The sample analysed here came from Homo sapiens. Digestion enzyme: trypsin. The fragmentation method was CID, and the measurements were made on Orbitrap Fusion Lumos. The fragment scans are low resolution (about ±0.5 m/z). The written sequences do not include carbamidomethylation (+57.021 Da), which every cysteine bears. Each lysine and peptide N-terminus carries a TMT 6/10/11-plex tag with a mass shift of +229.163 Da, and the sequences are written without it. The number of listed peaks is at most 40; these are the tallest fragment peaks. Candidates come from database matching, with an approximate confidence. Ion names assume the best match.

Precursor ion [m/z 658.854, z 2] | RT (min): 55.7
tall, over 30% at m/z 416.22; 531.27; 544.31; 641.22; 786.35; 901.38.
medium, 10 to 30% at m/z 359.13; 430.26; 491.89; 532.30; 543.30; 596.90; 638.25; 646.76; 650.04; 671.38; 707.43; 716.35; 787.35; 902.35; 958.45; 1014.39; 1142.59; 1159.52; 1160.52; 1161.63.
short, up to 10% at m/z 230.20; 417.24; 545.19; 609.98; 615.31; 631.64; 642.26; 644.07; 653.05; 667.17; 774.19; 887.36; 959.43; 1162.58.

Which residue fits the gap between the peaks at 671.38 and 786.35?
The match is aspartate (D): gap 114.97, residue mass 115.03.

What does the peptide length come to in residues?
Number of residues: 9.

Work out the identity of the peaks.
m/z 416.22: y3
m/z 531.27: y4
m/z 774.19: y6
m/z 887.36: y7
m/z 958.45: y8
m/z 359.13: b1
m/z 430.26: b2
m/z 543.30: b3
m/z 671.38: b4
m/z 786.35: b5
m/z 901.38: b6
m/z 1014.39: b7
m/z 1142.59: b8
m/z 650.04: prec-H2O++
m/z 417.24: y3 iso1
m/z 532.30: y4 iso1
m/z 787.35: b5 iso1
m/z 902.35: b6 iso1
m/z 959.43: y8 iso1

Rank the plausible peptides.
EALQDDLQR
ID confidence: 0.99